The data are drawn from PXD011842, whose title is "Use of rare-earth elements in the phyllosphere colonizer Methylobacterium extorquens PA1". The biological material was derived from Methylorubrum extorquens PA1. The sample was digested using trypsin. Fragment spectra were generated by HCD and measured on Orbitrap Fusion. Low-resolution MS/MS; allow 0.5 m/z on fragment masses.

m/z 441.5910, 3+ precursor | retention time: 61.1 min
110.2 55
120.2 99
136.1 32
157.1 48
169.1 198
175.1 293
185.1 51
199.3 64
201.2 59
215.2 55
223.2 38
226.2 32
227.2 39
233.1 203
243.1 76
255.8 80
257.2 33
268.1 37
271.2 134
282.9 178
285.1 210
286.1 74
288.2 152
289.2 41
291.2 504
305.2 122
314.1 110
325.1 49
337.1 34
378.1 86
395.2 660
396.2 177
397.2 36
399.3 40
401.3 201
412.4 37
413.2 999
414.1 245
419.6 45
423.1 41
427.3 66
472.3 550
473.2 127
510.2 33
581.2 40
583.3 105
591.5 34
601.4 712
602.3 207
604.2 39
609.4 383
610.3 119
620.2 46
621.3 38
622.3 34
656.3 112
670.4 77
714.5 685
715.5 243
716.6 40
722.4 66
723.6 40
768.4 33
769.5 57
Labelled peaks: y1 = 175.1, y2 = 288.2, y3 = 401.3, y3++ = 201.2, y4 = 472.3, y5 = 601.4, y6 = 714.5, b2 = 285.1, b3 = 413.2, b4 = 510.2, b5 = 609.4, b5++ = 305.2, b6 = 722.4, y1-H2O = 157.1, y2-NH3 = 271.2, y5-H2O = 583.3, b3-H2O = 395.2, a2 = 257.2, imm. F = 120.2, b3 iso1 = 414.1, y4 iso1 = 473.2, y5 iso1 = 602.3, b5 iso1 = 610.3, y6 iso1 = 715.5
Possible peptides:
- HFQPVIEAIIR 99%
Mods: none
Monoisotopic mass: 1321.7507 Da
Precursor mass error: +0.4 ppm
Explained intensity: 68%
Protein match: Polyribonucleotide nucleotidyltransferase (pnp, A9W8P8)
Location: 211-221
Protein's organism: Methylorubrum extorquens